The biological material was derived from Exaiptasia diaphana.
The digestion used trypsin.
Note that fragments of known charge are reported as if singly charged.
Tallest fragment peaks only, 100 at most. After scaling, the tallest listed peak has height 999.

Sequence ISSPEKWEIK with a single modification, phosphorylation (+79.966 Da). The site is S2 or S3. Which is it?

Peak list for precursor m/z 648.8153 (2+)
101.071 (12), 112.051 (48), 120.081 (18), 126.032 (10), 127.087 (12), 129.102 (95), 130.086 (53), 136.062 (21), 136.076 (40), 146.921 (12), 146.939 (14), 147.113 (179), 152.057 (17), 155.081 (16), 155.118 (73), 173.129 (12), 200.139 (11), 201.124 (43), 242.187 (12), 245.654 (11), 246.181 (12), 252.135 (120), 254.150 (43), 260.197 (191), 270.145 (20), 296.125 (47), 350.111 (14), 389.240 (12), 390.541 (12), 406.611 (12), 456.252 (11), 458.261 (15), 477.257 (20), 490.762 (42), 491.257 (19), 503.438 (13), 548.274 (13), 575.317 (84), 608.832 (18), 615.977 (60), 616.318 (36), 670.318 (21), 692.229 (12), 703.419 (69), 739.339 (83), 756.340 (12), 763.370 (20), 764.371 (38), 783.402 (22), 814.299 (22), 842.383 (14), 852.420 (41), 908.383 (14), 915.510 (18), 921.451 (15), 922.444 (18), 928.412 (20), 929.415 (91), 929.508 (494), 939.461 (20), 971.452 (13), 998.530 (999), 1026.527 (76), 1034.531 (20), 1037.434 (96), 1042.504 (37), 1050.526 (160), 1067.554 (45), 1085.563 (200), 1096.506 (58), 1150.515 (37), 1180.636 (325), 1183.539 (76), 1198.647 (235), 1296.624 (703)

S3 fits b(2) at 201.124 and y(8) at 1096.506; the alternative, S2, fails to. S3 is the modified position, so the peptide reads ISS[+79.9663]PEKWEIK.

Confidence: 99%
Peak annotations: y(8)-98 = 998.530, parent = 1296.624, y(7) = 929.508, y(9)-98 = 1085.563, y(2) = 260.197, y(1) = 147.113, b(8) = 1037.434, y(1)-18 = 129.102, y(4) = 575.317, y(9) = 1183.539, y(5) = 703.419, y(8) = 1096.506, y(1)-17 = 130.086, b(2) = 201.124, b(9) = 1150.515, int. PEKWEI = 783.402, int. PEKWE = 670.318, b(8)-98 = 939.461, b(3)-98 = 270.145, b(3)-18 = 350.111, b(7) = 908.383, a(2) = 173.129, y(3) = 389.240, y(2)-18 = 242.187, y(7)-18^2 = 456.252